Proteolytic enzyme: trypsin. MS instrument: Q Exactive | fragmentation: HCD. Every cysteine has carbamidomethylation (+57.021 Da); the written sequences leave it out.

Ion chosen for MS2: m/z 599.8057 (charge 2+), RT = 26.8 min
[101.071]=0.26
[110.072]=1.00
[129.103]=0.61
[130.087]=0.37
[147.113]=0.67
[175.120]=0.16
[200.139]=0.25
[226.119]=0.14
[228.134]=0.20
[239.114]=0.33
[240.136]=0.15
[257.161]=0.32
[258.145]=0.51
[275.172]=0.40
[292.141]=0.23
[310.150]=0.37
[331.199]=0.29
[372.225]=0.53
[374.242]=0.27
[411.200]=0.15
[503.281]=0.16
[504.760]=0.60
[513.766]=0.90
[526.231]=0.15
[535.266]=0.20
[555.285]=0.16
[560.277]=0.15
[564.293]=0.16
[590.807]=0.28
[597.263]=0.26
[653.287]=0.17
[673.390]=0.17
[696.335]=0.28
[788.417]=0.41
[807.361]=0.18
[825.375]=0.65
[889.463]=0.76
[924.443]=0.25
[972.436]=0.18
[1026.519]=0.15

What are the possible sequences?
1) ATHTDAVEVQK: 99%

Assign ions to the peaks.
101.071  imm Q
110.072  imm H
129.103  y(1)-H2O
130.087  y(1)-NH3
147.113  y(1)
200.139  internal-VQ-CO
228.134  internal-VQ
239.114  internal-TH
257.161  y(2)-H2O
258.145  y(2)-NH3
275.172  y(2)
292.141  b(3)-H2O
310.150  b(3)
374.242  y(3)
411.200  b(4)
503.281  y(4)
504.760  y(9)-H2O(2+)
513.766  y(9)(2+)
526.231  b(5)
555.285  y(10)-H2O(2+)
564.293  y(10)(2+)
590.807  prec-H2O(2+)
597.263  b(6)
673.390  y(6)
696.335  b(7)
788.417  y(7)
807.361  b(8)-H2O
825.375  b(8)
889.463  y(8)
924.443  b(9)
1026.519  y(9)

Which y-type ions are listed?
y1, y2, y3, y4, y6, y7, y8, y9 and y10.

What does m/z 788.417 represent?
Peak m/z 788.417 -> y(7): the last 7 residues (DAVEVQK), charge 1+.